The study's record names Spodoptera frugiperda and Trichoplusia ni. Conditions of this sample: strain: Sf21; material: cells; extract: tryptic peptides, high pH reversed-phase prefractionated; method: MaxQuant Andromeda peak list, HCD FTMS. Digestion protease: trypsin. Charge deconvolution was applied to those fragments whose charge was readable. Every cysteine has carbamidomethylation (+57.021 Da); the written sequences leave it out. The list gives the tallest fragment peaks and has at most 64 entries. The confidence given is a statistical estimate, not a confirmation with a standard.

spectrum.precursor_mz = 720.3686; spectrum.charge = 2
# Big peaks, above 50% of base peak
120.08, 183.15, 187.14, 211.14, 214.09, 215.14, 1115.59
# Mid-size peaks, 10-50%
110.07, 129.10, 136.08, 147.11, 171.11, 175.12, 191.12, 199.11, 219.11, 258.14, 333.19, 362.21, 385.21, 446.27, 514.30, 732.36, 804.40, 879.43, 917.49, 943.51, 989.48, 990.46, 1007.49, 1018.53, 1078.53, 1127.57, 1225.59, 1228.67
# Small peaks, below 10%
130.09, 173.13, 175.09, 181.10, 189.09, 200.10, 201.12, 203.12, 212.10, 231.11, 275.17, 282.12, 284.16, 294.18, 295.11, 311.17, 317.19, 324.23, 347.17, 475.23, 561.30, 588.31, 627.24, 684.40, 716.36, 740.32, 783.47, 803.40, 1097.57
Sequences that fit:
* TLFAQFGNDISAR | confident
Explained intensity: 48%
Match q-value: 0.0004
Observed mass: 1438.723 Da
Order not fixed by the main ion series: T1-L2, G7-N8, S11-A12
Matched peaks:
187.14	a2
120.08	imm F
215.14	b2
879.43	b8
175.12	y1
732.36	y7
1078.53	y10
446.27	y4
1007.49	y9
1225.59	y11
362.21	b3
990.46	y9-NH3
219.11	internal-FA
191.12	internal-FA-CO
333.19	y3
989.48	y9-H2O
347.17	internal-FAQ
201.12	internal-IS
200.10	internal-AQ
173.13	internal-IS-CO
561.30	b5